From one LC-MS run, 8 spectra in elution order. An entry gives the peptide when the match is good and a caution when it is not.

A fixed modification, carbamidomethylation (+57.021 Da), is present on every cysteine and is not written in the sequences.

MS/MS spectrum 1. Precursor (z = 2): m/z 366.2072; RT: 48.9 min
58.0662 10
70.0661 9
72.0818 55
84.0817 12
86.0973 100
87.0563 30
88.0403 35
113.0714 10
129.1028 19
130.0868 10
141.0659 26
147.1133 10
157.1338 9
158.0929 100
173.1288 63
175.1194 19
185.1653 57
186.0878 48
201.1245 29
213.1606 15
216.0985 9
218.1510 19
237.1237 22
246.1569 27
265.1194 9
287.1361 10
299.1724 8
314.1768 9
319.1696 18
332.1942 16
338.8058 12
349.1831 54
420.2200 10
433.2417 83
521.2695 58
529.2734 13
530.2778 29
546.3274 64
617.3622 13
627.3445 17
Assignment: NAITNAK (99%)
Calculated monoisotopic mass: 730.3974 Da; Error: +3.4 ppm; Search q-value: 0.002; Source protein: Acetyl-CoA hydrolase (acer-1, Q18599); Stretches of unproven order: none
Annotated peaks:
84.08,immonium K-NH3
86.10,immonium L/I
87.06,a1
129.10,y1-H2O
130.09,y1-NH3
147.11,y1
158.09,a2
186.09,b2
201.12,y2-NH3
216.10,internal TN
218.15,y2
287.14,internal TNA
299.17,b3
332.19,y3
433.24,y4
546.33,y5
617.36,y6

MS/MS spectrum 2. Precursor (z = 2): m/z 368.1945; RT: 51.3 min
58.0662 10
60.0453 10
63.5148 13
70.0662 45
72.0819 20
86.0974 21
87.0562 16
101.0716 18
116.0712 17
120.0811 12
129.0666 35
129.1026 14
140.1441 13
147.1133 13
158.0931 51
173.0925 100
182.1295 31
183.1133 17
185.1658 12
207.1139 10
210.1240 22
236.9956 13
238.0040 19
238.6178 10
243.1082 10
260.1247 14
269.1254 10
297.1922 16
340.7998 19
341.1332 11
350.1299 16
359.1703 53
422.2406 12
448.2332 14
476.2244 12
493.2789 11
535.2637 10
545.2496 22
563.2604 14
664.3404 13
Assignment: AGNAFQK (70%)
Annotated peaks:
87.06,immonium N
101.07,a2
120.08,immonium F
129.07,b2
129.10,y1-H2O
147.11,y1
243.11,b3
422.24,y3
493.28,y4
664.34,y6

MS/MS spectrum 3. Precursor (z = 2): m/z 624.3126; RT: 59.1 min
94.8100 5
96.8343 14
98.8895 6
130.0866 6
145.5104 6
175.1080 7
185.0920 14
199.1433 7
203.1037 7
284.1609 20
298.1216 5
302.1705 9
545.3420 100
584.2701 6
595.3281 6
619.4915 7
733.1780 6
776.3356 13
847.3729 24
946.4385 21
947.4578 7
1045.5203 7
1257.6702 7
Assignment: TTVVANN[+0.9840]GDEVK (70%); else TTVVAN[+0.9840]NGDEVK (15%)
Source protein: Uterine Lumin Expressed/locailized (ule-5, Q9XWT3)
Annotated peaks for the leading candidate:
130.09,y1-NH3
175.11,a2
185.09,b2-H2O
199.14,internal VV
203.10,b2
284.16,b3-H2O
302.17,b3
776.34,y7
847.37,y8
946.44,y9
1045.52,y10

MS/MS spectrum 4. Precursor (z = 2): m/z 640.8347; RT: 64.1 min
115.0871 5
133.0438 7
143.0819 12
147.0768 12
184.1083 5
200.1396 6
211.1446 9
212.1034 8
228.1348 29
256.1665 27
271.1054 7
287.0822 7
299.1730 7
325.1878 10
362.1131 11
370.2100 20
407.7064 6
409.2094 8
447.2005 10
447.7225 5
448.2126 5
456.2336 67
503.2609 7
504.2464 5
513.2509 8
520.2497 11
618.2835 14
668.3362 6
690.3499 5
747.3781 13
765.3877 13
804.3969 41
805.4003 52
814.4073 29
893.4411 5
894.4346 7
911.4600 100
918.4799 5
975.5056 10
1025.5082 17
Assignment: AAINPPVN[+0.9840]GNGKQ (65%); else AAINPPVNGN[+0.9840]GKQ (30%)
Source protein: Glutathione S-transferase P (gst-1, P10299)
Annotated peaks for the leading candidate:
115.09,a2
143.08,b2
147.08,y1
184.11,internal NP-CO
200.14,internal IN-CO
212.10,internal NP
228.13,internal IN
256.17,b3
299.17,internal AIN
325.19,internal INP
370.21,b4
407.71,y8 2+
409.21,internal PPVN[+0.9840]
447.72,y9-NH3 2+
456.23,y9 2+
503.26,y5
513.25,y10 2+
618.28,y6
814.41,y8
894.43,y9-NH3
911.46,y9
1025.51,y10

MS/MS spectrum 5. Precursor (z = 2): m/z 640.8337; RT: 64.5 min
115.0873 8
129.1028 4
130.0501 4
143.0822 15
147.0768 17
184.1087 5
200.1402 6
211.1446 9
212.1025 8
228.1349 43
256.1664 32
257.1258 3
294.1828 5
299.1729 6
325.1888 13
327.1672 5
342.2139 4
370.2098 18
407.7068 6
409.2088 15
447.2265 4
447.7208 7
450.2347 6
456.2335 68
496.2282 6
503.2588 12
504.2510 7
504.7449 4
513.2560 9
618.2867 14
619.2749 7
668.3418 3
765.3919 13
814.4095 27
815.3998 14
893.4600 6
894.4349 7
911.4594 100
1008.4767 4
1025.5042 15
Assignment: AAINPPVN[+0.9840]GNGKQ (70%); else AAINPPVNGN[+0.9840]GKQ (30%)
Source protein: Glutathione S-transferase P (gst-1, P10299)
Annotated peaks for the leading candidate:
115.09,a2
130.05,y1-NH3
143.08,b2
147.08,y1
184.11,internal NP-CO
200.14,internal IN-CO
212.10,internal NP
228.13,internal IN
256.17,b3
294.18,internal PPV
299.17,internal AIN
325.19,internal INP
342.21,a4
370.21,b4
407.71,y8 2+
409.21,internal PPVN[+0.9840]
447.72,y9-NH3 2+
450.23,b5-NH3
456.23,y9 2+
503.26,y5
504.74,y10-NH3 2+
513.26,y10 2+
618.29,y6
814.41,y8
894.43,y9-NH3
911.46,y9
1008.48,y10-NH3
1025.50,y10

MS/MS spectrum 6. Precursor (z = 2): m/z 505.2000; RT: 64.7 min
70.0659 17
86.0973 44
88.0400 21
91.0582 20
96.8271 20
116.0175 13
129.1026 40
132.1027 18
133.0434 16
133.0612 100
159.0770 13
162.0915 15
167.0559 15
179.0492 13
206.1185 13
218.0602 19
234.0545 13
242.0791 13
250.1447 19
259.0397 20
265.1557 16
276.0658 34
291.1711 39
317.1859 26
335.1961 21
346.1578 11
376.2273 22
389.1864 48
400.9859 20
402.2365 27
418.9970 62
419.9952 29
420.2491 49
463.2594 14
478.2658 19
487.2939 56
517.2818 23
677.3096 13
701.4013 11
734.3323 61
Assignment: DCGCKPCI (99%)
Calculated monoisotopic mass: 1008.3827 Da; Error: +2.7 ppm; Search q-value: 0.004; Stretches of unproven order: D1-C2, P6-C7
Annotated peaks:
70.07,immonium P
86.10,immonium L/I
88.04,a1
132.10,y1
133.04,immonium C(cam)
276.07,b2
346.16,internal GCK
389.19,y3
517.28,y4
677.31,y5
734.33,y6

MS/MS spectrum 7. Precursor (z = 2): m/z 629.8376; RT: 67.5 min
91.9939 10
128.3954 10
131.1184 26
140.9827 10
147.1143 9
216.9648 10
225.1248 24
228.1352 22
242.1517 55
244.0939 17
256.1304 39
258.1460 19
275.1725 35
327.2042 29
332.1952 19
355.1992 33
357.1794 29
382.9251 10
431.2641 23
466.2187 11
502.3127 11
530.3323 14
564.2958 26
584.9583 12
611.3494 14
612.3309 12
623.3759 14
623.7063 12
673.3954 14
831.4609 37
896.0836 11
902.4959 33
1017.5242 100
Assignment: IQDAGTE[+14.0157]VVNAK (90%)
Calculated monoisotopic mass: 1257.6565 Da; Error: +3.3 ppm; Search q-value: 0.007; Source protein: Malate dehydrogenase, mitochondrial (mdh-2, O02640); Stretches of unproven order: I1-Q2, G5-T6, N10-A11
Annotated peaks:
147.11,y1
225.12,b2-NH3
242.15,b2
244.09,internal QD
332.20,y3
357.18,b3
431.26,y4
530.33,y5
564.30,y11-H2O 2+
673.40,y6
831.46,y8
902.50,y9
1017.52,y10

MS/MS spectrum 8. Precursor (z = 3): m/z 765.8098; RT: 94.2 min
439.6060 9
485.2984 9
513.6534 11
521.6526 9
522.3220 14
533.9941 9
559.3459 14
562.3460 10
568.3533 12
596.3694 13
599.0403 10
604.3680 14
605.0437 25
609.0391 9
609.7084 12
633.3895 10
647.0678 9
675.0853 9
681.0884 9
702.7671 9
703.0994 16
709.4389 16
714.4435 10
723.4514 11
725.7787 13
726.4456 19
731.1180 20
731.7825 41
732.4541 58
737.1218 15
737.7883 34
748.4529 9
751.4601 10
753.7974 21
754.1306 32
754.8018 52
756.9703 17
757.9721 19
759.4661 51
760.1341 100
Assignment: not identified

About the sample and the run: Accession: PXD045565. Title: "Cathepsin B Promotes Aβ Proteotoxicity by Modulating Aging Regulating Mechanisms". The sample under study is from Caenorhabditis elegans. The sample: material: whole worm protein extract; extract: anti-Cy5 immunoprecipitation of probe-labelled proteins, gel band 20-70 kDa. The sample was digested using trypsin. MS instrument: Q Exactive | fragmentation: HCD.